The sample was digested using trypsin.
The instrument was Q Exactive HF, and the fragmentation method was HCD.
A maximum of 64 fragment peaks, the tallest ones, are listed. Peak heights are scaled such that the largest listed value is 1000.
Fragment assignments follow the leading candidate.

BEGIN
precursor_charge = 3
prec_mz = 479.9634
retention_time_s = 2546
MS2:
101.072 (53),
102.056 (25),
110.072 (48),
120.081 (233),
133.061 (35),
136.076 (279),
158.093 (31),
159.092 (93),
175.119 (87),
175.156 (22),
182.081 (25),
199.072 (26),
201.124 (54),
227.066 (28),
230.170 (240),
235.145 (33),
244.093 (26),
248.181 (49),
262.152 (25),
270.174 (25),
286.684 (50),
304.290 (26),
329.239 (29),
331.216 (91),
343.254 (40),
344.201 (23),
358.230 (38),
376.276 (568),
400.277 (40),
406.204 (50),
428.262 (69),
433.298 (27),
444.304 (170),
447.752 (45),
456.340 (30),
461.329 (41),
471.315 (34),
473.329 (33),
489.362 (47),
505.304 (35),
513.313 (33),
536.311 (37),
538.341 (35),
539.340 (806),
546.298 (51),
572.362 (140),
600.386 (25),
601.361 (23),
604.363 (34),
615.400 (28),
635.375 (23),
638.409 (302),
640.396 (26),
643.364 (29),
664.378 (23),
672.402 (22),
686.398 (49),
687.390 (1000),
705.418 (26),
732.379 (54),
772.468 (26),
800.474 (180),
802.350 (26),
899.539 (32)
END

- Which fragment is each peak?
  * 376.276 = y1 +K[TMT6plex]
* 539.340 = y2 +Y
* 270.174 = y2^2
* 638.409 = y3 +V
* 331.216 = b1 +[TMT6plex]-T
* 444.304 = b2 +L
* 572.362 = b3 +Q
* 687.390 = b4 +D
* 800.474 = b5 +I
* 899.539 = b6 +V
* 244.093 = int QD
* 101.072 = Q immonium
* 136.076 = Y immonium
* 230.170 = tag ion

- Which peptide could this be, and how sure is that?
  [TMT6plex]-TLQDIVYK[TMT6plex]
Probability correct: 0.99

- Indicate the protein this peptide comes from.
  Polycomb group RING finger protein 2 (Pcgf2, A6HIL7), residues 74 to 81 (not unique: other genes encoding it, 3).

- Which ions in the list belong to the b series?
  b1, b2, b3, b4, b5 and b6.